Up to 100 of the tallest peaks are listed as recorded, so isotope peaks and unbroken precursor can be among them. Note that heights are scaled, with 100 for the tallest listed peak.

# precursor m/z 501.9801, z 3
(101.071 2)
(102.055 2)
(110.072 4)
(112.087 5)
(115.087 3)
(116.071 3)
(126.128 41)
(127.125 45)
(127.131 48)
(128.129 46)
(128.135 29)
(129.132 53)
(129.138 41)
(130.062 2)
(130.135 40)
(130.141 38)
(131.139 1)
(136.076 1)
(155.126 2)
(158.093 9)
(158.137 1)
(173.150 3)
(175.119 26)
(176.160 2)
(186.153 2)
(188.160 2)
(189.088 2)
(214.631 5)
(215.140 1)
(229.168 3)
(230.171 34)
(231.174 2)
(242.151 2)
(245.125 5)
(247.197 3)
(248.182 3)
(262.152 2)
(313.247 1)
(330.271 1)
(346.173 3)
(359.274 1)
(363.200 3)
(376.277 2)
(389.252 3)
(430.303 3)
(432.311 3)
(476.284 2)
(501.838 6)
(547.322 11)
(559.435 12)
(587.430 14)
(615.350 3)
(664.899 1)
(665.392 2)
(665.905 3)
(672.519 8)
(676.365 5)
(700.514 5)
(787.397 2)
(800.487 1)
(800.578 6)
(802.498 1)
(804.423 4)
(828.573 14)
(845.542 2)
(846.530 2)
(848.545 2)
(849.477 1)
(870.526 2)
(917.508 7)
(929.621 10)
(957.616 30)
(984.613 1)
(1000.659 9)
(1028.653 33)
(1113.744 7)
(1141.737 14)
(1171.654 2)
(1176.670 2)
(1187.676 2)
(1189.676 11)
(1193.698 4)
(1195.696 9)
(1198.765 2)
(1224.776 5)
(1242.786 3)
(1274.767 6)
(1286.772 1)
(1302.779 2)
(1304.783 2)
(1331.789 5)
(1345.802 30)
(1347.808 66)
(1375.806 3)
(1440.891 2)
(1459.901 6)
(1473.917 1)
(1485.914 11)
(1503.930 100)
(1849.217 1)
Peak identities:
175.119,y1
262.152,y2
363.200,y3
476.284,y4
547.322,y5
676.365,y6
804.423,y7
917.508,y8
587.430,b1
700.514,b2
828.573,b3
957.616,b4
1028.653,b5
1141.737,b6
1242.786,b7
158.093,y1-NH3
245.125,y2-NH3
346.173,y3-NH3
787.397,y7-NH3
1224.776,b7-H2O
559.435,a1
672.519,a2
800.578,a3
929.621,a4
1000.659,a5
1113.744,a6
1503.930,prec
101.071,imm(Q)
102.055,imm(E)
112.087,imm(R-NH3)
230.171,whole tag
126.128,reporter ion
127.125,reporter ion
127.131,reporter ion
128.129,reporter ion
128.135,reporter ion
129.132,reporter ion
129.138,reporter ion
130.135,reporter ion
130.141,reporter ion
131.139,reporter ion
231.174,whole tag M+1
Matches:
1. [+229.1629]-K[+229.1629]LQEALTSR 0.99
Mass error: -0.1 ppm
Cleavages seen: 8 of 8
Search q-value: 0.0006
Protein match: Golgin subfamily B member 1 (GOLGB1, Q14789)
Location: 1179-1187
Organism: Homo sapiens

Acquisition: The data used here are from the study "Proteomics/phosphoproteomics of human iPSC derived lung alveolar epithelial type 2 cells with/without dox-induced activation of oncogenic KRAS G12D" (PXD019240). The origin of the sample is Homo sapiens. Sample conditions: strain: iPSC line with NKX2-1 GFP and SFTPC tdTomato reporters; material: iPSC-derived alveolar epithelial type 2 cells; genotype: doxycycline-inducible KRAS G12D in AAVS1; extract: whole proteome; tmt mix: doxycycline vs vehicle. Enzymatic digestion was performed using trypsin. Instrument for these spectra: Q Exactive HF-X. Multiply charged fragments may be listed at their singly charged m/z, since the data were charge-deconvoluted.